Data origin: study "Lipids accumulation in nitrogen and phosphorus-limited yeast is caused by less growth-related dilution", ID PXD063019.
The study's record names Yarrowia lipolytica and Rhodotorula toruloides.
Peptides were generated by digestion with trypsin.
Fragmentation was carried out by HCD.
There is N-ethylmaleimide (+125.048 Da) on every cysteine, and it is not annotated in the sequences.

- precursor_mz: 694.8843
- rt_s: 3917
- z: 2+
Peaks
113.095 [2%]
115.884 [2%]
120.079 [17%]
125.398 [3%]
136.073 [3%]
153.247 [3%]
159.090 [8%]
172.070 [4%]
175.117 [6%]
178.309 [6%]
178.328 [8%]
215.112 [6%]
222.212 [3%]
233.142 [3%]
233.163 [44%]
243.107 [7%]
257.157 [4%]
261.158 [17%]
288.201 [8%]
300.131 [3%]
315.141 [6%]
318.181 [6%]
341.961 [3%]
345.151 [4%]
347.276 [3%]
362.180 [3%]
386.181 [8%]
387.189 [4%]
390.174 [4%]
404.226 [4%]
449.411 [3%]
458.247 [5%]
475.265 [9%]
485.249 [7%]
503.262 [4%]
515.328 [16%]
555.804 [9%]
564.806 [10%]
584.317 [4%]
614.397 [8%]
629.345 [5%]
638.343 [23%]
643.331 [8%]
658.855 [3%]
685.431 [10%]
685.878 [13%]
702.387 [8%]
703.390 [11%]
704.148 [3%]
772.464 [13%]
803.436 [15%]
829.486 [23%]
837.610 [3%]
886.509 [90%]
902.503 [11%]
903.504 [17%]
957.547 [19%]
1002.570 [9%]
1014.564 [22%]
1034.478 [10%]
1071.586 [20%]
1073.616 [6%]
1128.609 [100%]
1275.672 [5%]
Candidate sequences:
- LFGGGAGGSAVNILR, 99%
Modified residues: none; Intensity explained: 71%; Bond coverage: 13 of 14; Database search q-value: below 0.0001; Observed mass: 1387.754 Da; Order taken from the database: N12-I13
Identified fragments: y13 (1128.61); y9 (886.51); a2 (233.16); y14(2+) (638.34); y8 (829.49); y11 (1014.56); y12 (1071.59); y10 (957.55); b2 (261.16); Imm-F (120.08); y4 (515.33); p-H2O(2+) (685.88); y7 (772.46); y6 (685.43); y13(2+) (564.81); y13-H2O(2+) (555.80); a6 (475.27); y5 (614.40); y2 (288.20); b6-H2O (485.25); int(GGGA) (243.11); y1 (175.12); b3 (318.18); y14-H2O(2+) (629.35); y14 (1275.67); b6 (503.26); int(GGG) (172.07)